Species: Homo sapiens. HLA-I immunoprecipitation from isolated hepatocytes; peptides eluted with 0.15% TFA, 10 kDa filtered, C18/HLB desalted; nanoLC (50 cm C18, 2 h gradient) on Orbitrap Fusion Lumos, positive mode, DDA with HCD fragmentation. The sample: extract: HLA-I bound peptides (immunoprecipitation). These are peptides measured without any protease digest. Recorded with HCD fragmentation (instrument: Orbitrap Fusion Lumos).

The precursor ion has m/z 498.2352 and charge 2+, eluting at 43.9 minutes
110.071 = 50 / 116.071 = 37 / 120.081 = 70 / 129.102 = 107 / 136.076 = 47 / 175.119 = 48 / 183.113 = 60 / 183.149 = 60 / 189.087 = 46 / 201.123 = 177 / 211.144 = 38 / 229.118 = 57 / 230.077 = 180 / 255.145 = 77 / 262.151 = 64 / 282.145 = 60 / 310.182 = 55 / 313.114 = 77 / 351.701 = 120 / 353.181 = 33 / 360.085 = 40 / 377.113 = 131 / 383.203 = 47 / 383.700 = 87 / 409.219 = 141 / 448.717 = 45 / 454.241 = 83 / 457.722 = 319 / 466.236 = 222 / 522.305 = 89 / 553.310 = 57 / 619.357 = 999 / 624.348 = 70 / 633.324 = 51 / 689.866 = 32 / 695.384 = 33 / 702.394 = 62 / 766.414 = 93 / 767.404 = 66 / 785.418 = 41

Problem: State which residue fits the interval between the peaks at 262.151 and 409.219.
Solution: The peaks are 147.068 apart, matching phenylalanine (F) with residue mass 147.068.

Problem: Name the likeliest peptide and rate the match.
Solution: DNM(+15.99)PIFSR, 0.99

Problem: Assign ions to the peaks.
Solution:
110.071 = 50 n/a / 116.071 = 37 n/a / 120.081 = 70 imm. F / 129.102 = 107 n/a / 136.076 = 47 n/a / 175.119 = 48 y1 / 183.113 = 60 n/a / 183.149 = 60 int PI-CO / 189.087 = 46 n/a / 201.123 = 177 n/a / 211.144 = 38 int PI / 229.118 = 57 n/a / 230.077 = 180 b2 / 255.145 = 77 n/a / 262.151 = 64 y2 / 282.145 = 60 n/a / 310.182 = 55 y5(2+) / 313.114 = 77 b3-CH4SO / 351.701 = 120 y6-CH4SO(2+) / 353.181 = 33 n/a / 360.085 = 40 b3-NH3 / 377.113 = 131 b3 / 383.203 = 47 n/a / 383.700 = 87 y6(2+) / 409.219 = 141 y3 / 448.717 = 45 n/a / 454.241 = 83 n/a / 457.722 = 319 n/a / 466.236 = 222 prec-CH4SO(2+) / 522.305 = 89 y4 / 553.310 = 57 n/a / 619.357 = 999 y5 / 624.348 = 70 n/a / 633.324 = 51 n/a / 689.866 = 32 n/a / 695.384 = 33 n/a / 702.394 = 62 y6-CH4SO / 766.414 = 93 n/a / 767.404 = 66 n/a / 785.418 = 41 n/a

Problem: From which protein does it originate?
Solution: Hemicentin-1 (HMCN1, Q96RW7), residues 830 to 837.

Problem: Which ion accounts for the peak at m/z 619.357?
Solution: What appears at m/z 619.357 is y5, namely the last 5 residues (PIFSR), charge 1+.

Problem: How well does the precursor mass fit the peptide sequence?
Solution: The mass error is +1.6 ppm, as the calculated m/z is 498.2344.

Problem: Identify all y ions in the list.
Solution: y1, y2, y3, y4, y5 and y6.